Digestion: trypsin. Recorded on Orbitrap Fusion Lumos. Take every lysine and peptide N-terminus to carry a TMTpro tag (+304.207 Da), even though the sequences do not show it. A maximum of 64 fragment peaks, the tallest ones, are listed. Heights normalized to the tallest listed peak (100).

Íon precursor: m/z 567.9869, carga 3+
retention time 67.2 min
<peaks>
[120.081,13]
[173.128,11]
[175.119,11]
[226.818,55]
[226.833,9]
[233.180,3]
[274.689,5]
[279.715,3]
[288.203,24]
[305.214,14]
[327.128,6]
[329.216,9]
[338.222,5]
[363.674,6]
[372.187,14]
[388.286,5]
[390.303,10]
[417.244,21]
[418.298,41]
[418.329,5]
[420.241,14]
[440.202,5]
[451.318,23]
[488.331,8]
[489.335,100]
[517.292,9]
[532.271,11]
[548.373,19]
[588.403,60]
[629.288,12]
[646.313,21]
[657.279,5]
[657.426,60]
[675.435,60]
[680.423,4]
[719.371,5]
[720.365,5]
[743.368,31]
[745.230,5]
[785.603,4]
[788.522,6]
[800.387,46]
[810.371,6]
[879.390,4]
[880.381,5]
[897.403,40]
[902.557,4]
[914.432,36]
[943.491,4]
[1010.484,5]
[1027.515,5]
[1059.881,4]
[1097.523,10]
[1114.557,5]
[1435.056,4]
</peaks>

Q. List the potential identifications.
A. {"LAVSLNGPNDEIR": "very high"}

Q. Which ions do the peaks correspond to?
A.
- 175.119: y1
- 288.203: y2
- 305.214: tag ion
- 327.128: internal PND
- 363.674: y6-NH3++
- 372.187: y6++
- 390.303: a1
- 417.244: y3
- 418.298: b1
- 489.335: b2
- 532.271: y4
- 588.403: b3
- 629.288: y5-NH3
- 646.313: y5
- 657.426: b4-H2O
- 675.435: b4
- 743.368: y6
- 788.522: b5
- 800.387: y7
- 897.403: y8-NH3
- 902.557: b6
- 914.432: y8
- 1010.484: y9-NH3
- 1027.515: y9
- 1097.523: y10-NH3
- 1114.557: y10

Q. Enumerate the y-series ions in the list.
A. y1, y2, y3, y4, y5, y6, y7, y8, y9 and y10.

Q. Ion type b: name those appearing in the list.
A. b1, b2, b3, b4, b5 and b6.

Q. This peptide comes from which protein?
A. Dual-specificity RNA methyltransferase RlmN (rlmN, Q6MPV7), residues 235 to 247.